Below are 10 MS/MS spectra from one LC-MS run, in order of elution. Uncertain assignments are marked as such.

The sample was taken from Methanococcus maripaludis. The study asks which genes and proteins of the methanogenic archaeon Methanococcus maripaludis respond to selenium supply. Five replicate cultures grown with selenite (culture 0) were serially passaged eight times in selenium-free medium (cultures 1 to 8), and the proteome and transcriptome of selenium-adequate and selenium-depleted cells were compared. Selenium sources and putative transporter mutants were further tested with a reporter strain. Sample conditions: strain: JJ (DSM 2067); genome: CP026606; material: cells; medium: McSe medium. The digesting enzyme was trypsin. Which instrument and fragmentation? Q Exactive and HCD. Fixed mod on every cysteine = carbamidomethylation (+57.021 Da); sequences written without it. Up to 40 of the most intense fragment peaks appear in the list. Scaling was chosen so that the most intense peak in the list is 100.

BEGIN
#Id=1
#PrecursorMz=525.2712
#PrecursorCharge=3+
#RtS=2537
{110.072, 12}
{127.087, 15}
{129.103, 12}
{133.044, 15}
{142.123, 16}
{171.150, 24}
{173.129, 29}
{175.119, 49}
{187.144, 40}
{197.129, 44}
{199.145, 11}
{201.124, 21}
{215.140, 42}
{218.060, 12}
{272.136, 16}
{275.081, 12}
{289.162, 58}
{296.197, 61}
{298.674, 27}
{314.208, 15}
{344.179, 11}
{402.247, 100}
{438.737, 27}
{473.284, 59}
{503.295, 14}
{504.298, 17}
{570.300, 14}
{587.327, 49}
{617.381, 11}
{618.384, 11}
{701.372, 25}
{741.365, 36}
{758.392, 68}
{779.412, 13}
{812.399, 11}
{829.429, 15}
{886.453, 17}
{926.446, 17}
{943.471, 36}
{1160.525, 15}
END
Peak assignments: 175.12 y1 +R | 289.16 y2 +N | 402.25 y3 +I | 473.28 y4 +A | 587.33 y5 +N | 701.37 y6 +N | 758.39 y7 +G | 829.43 y8 +A | 886.45 y9 +G | 943.47 y10 +G | 1160.53 y12 +GC | 215.14 b2 +IT | 314.21 b3 +V | 272.14 y2-NH3 | 570.30 y5-NH3 | 741.37 y7-NH3 | 812.40 y8-NH3 | 926.45 y10-NH3 | 197.13 b2-H2O | 296.20 b3-H2O | 187.14 a2 | 171.15 internal VV-CO | 173.13 internal TV-CO | 199.15 internal VV | 201.12 internal TV | 218.06 internal GC | 275.08 internal GCG | 133.04 imm(C(cam))
Proposed peptides:
* ITVVGCGGAGNNAINR at M+1 (99%)
Modifications: only the fixed ones | Formula: C63H109N23O22S | Bonds covered: 13 of 15 | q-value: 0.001 | Residues whose order the peaks leave open: I1-T2, G5-C6

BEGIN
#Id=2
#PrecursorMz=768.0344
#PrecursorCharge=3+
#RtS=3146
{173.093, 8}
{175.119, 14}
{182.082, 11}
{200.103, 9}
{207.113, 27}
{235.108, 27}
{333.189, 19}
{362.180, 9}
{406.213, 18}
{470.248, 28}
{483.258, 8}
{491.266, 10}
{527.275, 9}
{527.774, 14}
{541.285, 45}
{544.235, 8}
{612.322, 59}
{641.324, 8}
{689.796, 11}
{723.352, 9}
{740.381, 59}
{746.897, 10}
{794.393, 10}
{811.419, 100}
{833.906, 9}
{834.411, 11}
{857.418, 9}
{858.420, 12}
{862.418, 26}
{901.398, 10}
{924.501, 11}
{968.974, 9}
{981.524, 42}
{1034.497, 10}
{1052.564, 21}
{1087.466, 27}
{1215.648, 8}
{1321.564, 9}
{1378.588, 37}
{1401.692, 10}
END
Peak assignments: 175.12 y1 +R | 333.19 y3 +SA | 470.25 y4 +H | 541.29 y5 +A | 612.32 y6 +A | 740.38 y7 +Q | 811.42 y8 +A | 406.21 y8^2 | 924.50 y9 +I | 981.52 y10 +G | 491.27 y10^2 | 1052.56 y11 +A | 1401.69 y14 +GEY | 833.91 y16^2 +HQ | 862.42 y17^2 +G | 968.97 y19^2 +NV | 1034.50 y20^2 +M | 235.11 b2 +YA | 901.40 b8 | 1087.47 b10 +GE | 544.24 b10^2 | 1321.56 b12 +YA | 1378.59 b13 +G | 689.80 b13^2 | 723.35 y7-NH3 | 362.18 y7-NH3^2 | 794.39 y8-NH3 | 207.11 a2 | 200.10 internal AQ | 834.41 y16^2 iso1
Proposed peptides:
* YAMNVGHQGEYAGIAQAAHSAR (99%)
Modifications: none | Formula: C98H148N32O31S | Bonds covered: 16 of 21 | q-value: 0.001 | Cleavage: one end was not made by the enzyme | Residues whose order the peaks leave open: Y1-A2, N4-V5, H7-Q8, G9-E10, S20-A21

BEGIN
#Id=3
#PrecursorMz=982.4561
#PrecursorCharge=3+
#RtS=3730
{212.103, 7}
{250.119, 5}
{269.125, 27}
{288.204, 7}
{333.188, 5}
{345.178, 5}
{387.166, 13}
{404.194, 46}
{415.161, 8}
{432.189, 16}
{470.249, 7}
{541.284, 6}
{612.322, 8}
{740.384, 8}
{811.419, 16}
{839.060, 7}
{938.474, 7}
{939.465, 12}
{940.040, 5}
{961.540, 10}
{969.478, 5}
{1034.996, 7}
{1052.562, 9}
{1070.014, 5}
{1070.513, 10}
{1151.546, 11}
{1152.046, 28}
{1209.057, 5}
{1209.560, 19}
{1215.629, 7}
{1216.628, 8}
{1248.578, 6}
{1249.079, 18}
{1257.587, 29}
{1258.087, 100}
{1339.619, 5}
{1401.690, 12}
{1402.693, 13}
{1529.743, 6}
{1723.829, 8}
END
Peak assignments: 333.19 y3 +SAR | 470.25 y4 +H | 541.28 y5 +A | 612.32 y6 +A | 740.38 y7 +Q | 811.42 y8 +A | 1052.56 y11 +AGI | 1215.63 y12 +Y | 1401.69 y14 +GE | 1529.74 y15 +Q | 1723.83 y17 +GH | 1035.00 y20^2 +MN[Deamidated]V | 1070.51 y21^2 +A | 1152.05 y22^2 +Y | 1209.06 y23^2 +N | 1257.59 y24^2 +P | 269.13 b3 +GPN | 432.19 b4 +Y | 1248.58 y24-H2O^2 | 1249.08 y24-NH3^2 | 415.16 b4-NH3 | 404.19 a4 | 212.10 internal PN | 1216.63 y12 iso1 | 1402.69 y14 iso1
Proposed peptides:
* GPNYPNYAMN[Deamidated]VGHQGEYAGIAQAAHSAR (70%)
* GPNYPN[Deamidated]YAMNVGHQGEYAGIAQAAHSAR (25%)
The peaks do not settle the modification site.

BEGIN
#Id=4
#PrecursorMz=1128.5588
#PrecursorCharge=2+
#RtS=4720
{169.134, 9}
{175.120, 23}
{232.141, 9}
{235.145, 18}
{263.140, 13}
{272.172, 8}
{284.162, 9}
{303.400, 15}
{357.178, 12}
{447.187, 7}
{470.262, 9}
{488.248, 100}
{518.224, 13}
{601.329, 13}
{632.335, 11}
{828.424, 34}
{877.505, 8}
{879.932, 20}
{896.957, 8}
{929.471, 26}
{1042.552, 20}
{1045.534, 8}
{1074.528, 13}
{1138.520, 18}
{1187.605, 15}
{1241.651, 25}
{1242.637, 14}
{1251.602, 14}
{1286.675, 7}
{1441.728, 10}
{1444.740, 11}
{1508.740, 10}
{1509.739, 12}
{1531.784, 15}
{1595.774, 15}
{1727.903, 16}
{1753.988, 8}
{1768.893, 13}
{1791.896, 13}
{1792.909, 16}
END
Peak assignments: 175.12 y1 +R | 488.25 y4 +PSE | 601.33 y5 +I | 1138.52 y9 | 1251.60 y10 +I | 1508.74 y13 +GTV | 1595.77 y14 +S | 1791.90 y16 +PV | 263.14 b2 +YV | 1074.53 y9-CH4SO | 1187.61 y10-CH4SO | 1286.68 y11-CH4SO | 1444.74 y13-CH4SO | 1531.78 y14-CH4SO | 1727.90 y16-CH4SO | 447.19 b4-NH3 | 235.15 a2 | 284.16 internal SPV | 357.18 internal NEI | 1509.74 y13 iso1 | 1792.91 y16 iso1
Proposed peptides:
* YVNSPVSGTVIFM[Oxidation]NEIPSER at M+1 (90%)
Modifications: oxidation on M13 | Formula: C99H155N25O33S | Bonds covered: 9 of 19 | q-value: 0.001 | Residues whose order the peaks leave open: Y1-V2, N3-S4, P5-V6, G8-V10, F12-E15, P17-E19

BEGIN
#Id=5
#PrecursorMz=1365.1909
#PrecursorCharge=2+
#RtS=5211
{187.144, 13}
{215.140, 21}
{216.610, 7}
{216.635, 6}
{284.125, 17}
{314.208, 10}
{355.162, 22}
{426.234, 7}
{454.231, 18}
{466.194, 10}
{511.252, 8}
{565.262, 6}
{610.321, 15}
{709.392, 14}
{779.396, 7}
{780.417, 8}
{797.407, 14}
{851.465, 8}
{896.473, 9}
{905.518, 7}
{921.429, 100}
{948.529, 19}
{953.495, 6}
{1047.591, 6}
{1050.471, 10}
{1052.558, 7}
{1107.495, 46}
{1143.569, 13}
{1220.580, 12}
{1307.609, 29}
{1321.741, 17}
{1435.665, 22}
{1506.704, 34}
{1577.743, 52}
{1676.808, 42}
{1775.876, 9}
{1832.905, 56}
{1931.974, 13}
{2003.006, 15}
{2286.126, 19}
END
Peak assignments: 921.43 y8 | 1050.47 y9 +E | 1107.50 y10 +G | 1220.58 y11 +I | 1307.61 y12 +S | 1435.67 y13 +Q | 1506.70 y14 +A | 1577.74 y15 +A | 1676.81 y16 +V | 1775.88 y17 +V | 1832.91 y18 +G | 1931.97 y19 +V | 2003.01 y20 +A | 2286.13 y23 +PGE | 1143.57 y23^2 | 215.14 b2 +TL | 314.21 b3 +V | 797.41 b8 | 896.47 b9 +V | 953.50 b10 +G | 1052.56 b11 +V | 779.40 b8-H2O | 187.14 a2 | 284.13 internal EPG | 355.16 internal PGEA | 454.23 internal PGEAV | 511.25 internal PGEAVG
Proposed peptides:
* TLVEPGEAVGVVAAQSIGEPGTQMTMR at M+1 (99%)
Modifications: none | Formula: C115H194N32O40S2 | Bonds covered: 16 of 26 | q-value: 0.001 | Residues whose order the peaks leave open: T1-L2, P5-E7, P20-R27

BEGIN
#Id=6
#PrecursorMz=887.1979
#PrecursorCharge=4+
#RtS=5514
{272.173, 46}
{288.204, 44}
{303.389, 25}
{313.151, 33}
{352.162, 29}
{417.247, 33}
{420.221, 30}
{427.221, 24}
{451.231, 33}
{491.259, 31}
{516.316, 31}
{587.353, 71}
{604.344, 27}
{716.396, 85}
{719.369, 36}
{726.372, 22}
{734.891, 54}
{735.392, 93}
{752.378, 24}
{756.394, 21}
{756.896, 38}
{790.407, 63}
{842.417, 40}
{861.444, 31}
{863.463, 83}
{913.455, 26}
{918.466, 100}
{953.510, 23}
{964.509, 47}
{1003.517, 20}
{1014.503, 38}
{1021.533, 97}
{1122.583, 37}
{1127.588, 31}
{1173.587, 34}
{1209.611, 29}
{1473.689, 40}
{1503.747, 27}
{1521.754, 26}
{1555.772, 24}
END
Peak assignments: 288.20 y2 +LR | 417.25 y3 +E | 516.32 y4 +V | 587.35 y5 +A | 716.40 y6 +E | 863.46 y7 +F | 964.51 y8 +T | 1021.53 y9 +G | 1122.58 y10 +T | 1209.61 y11 +S | 1521.75 y15 | 1003.52 y9-H2O | 1503.75 y15-H2O | 752.38 y15-H2O^2 | 352.16 b4-H2O | 451.23 b5-H2O | 1555.77 b33-H2O^2 | 313.15 internal NPT | 427.22 internal PTVE
Proposed peptides:
* GNPTVEAEVLTAGGGYGHTIVPSGASTGTFEAVELR at M+1 (90%)
Modifications: none | Formula: C154H242N42O54 | Bonds covered: 11 of 35 | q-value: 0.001 | Residues whose order the peaks leave open: G1-V21, P22-A25, L35-R36

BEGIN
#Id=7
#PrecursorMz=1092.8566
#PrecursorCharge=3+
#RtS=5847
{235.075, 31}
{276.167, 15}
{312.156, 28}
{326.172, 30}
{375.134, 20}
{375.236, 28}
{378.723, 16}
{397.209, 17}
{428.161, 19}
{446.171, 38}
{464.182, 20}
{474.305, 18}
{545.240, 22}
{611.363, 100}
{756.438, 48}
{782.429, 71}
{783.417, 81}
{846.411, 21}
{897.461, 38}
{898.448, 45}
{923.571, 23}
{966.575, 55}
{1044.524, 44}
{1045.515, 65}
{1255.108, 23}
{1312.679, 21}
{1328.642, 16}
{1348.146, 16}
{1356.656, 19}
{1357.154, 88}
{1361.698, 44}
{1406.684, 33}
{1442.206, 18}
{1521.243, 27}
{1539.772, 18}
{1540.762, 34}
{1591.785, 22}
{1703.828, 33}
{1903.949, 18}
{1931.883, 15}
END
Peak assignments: 276.17 y2 +TR | 375.24 y3 +V | 474.31 y4 +V | 611.36 y5 +H | 782.43 y7 +GN | 897.46 y8 +N[Deamidated] | 1044.52 y9 +F | 1539.77 y16 | 1356.66 y26^2 | 235.08 b2 +SM[Oxidation] | 464.18 b5 +GTA | 1348.15 y26-NH3^2 | 375.13 b4-H2O | 446.17 b5-H2O | 545.24 b6-H2O | 1357.15 y26^2 iso1 | 1540.76 y16 iso1
Proposed peptides:
* SM[Oxidation]GTAVGFSFFSHSIYGGGGPGIFN[Deamidated]GNHVVTR at M+2 (80%)
* SM[Oxidation]GTAVGFSFFSHSIYGGGGPGIFNGN[Deamidated]HVVTR at M+2 (10%)

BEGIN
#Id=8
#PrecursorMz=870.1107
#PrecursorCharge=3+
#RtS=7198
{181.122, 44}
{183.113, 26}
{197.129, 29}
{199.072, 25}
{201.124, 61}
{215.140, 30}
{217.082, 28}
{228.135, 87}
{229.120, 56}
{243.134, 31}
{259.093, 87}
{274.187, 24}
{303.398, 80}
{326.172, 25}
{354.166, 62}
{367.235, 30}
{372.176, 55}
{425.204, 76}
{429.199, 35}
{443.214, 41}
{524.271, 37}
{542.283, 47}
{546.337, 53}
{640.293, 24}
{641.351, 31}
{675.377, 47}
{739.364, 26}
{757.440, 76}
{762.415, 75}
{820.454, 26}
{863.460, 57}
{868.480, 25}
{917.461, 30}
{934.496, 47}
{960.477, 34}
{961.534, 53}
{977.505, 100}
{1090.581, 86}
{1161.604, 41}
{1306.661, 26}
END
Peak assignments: 274.19 y2 +VR | 546.34 y4 +TK[Carbamyl] | 675.38 y5 +E | 762.42 y6 +S | 863.46 y7 +T | 977.51 y8 +N | 1090.58 y9 +L | 1306.66 y11 +SE | 259.09 b2 +EE | 372.18 b3 +I | 443.21 b4 +A | 542.28 b5 +V | 641.35 b6 +V | 868.48 b8 +QV | 960.48 y8-NH3 | 354.17 b3-H2O | 425.20 b4-H2O | 524.27 b5-H2O | 199.07 internal SE-H2O | 215.14 internal EI-CO | 217.08 internal SE | 228.14 internal VQ | 243.13 internal EI
Proposed peptides:
* EEIAVVQVFEGTSELNTSETK[Carbamyl]VR (90%)
Modifications: carbamylation on K21 | Formula: C111H182N30O42 | Bonds covered: 14 of 22 | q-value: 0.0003 | Residues whose order the peaks leave open: Q7-V8, F9-T12, S13-E14, T20-K21, V22-R23

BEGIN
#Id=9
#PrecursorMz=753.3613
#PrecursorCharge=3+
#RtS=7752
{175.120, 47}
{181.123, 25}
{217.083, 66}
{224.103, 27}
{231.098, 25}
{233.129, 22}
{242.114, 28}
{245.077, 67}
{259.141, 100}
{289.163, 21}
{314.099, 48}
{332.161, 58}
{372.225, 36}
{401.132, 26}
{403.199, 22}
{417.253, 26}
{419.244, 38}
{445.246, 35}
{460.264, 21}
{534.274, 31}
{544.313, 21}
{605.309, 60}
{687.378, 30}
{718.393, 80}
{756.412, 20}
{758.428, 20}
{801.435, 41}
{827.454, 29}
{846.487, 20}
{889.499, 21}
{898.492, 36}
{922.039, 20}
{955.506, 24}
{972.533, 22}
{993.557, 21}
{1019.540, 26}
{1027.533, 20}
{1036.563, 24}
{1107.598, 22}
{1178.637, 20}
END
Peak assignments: 175.12 y1 +R | 419.24 y3 +LM | 534.27 y4 +D | 605.31 y5 +A | 718.39 y6 +I | 889.50 y7 +K[Carbamyl] | 1036.56 y8 +F | 1107.60 y9 +A | 1178.64 y10 +A | 245.08 b2 +DE | 1019.54 y8-NH3 | 314.10 b3-H2O | 401.13 b4-H2O | 217.08 a2 | 332.16 internal PYA | 403.20 internal PYAA
Proposed peptides:
* DESSPYAAMQAAFK[Carbamyl]IADLMR (90%)
Modifications: carbamylation on K14 | Formula: C97H152N26O32S2 | Bonds covered: 10 of 19 | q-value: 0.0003 | Residues whose order the peaks leave open: D1-E2, S3-Q10, L18-M19

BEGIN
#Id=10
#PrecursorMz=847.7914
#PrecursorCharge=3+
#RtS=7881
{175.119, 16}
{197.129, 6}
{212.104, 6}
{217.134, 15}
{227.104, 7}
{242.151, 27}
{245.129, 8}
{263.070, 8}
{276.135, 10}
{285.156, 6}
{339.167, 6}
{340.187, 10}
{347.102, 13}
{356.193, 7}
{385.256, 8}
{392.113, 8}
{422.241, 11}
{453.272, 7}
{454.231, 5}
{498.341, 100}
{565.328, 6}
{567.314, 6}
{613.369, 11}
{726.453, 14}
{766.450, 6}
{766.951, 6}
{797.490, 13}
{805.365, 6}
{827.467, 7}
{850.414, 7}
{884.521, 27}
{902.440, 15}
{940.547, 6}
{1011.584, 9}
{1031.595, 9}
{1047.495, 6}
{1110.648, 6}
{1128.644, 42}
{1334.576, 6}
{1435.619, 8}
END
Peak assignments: 175.12 y1 +R | 498.34 y4 +PLI | 613.37 y5 +D | 726.45 y6 +L | 797.49 y7 +A | 884.52 y8 +S | 1031.60 y9 +F | 1128.64 y10 +P | 242.15 b3 +GLA | 212.10 internal NP | 217.13 internal PF-CO | 227.10 internal PE | 245.13 internal PF | 263.07 internal M[Oxidation]D | 285.16 internal AVN | 340.19 internal PEI | 392.11 internal M[Oxidation]DE | 453.27 internal PEIL | 454.23 internal NPEI
Proposed peptides:
* GLAVNPEILLM[Oxidation]DEPFSALDPLIR at M+2 (90%)
Modifications: oxidation on M11 | Formula: C115H187N27O35S | Bonds covered: 9 of 22 | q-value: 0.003 | Residues whose order the peaks leave open: G1-A3, V4-E13, P20-I22